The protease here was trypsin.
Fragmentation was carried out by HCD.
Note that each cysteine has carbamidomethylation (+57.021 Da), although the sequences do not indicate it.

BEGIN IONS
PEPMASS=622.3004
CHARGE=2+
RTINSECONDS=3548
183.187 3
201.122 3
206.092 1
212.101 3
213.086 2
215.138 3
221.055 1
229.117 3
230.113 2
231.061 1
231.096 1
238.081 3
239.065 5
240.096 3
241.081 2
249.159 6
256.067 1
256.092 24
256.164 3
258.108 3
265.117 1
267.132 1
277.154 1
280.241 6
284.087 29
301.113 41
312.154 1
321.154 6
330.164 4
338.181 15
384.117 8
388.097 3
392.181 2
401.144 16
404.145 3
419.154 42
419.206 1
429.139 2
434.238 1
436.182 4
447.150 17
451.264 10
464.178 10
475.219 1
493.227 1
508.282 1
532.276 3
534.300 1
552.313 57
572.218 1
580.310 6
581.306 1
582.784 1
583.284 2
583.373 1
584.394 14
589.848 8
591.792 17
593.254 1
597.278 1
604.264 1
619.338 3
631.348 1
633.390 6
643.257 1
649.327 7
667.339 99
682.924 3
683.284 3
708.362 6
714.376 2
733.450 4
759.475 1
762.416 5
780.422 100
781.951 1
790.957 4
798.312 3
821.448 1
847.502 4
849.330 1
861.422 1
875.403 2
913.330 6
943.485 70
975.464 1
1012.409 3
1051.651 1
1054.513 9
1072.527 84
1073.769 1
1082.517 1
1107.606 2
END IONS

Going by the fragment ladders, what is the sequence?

Precursor m/z 622.3004, charge 2+, neutral mass 1242.586 Da.

Here is the y series, read from the C-terminus and starting from water plus a proton (19.018):
y2 338.181: +319.163 = a gap that fits R + Y (order open)
y3 451.264: +113.083 = L/I
y4 552.313: +101.049 = T
y5 667.339: +115.026 = D
y6 780.422: +113.083 = L/I
y7 943.485: +163.063 = Y
y8 1072.527: +129.042 = E
MH+ minus the last y ion: 171.07 = a gap that fits G + N (order open)

b series (read from the N-terminus; start 1.007, a proton):
b2 301.113: +300.106 = a gap that fits H + Y, or N + W (order open)
b3 464.178: +163.065 = Y

What the steps support is [171.07]EYLDTL[319.163]; they leave the rest open. Read L as L or I.

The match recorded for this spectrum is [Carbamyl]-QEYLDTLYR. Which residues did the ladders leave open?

171.07: [Carbamyl]-Q, 171.064 by calculation
319.163: YR, 319.164 by calculation
Whole peptide: calculated 1242.588 Da, measured 1242.586.

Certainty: 0.99
Explained peaks: 201.12 = internal LD-CO, 215.14 = internal TL, 229.12 = internal LD, 249.16 = internal YL-CO, 277.15 = internal YL, 284.09 = b(2)-NH3, 301.11 = b(2), 312.15 = internal LDT-H2O, 321.15 = y(2)-NH3, 330.16 = internal LDT, 338.18 = y(2), 392.18 = internal YLD, 434.24 = y(3)-NH3, 436.18 = a(3), 447.15 = b(3)-NH3, 451.26 = y(3), 464.18 = b(3), 493.23 = internal YLDT, 534.30 = y(4)-H2O, 552.31 = y(4), 649.33 = y(5)-H2O, 667.34 = y(5), 762.42 = y(6)-H2O, 780.42 = y(6), 943.49 = y(7), 1054.51 = y(8)-H2O, 1072.53 = y(8)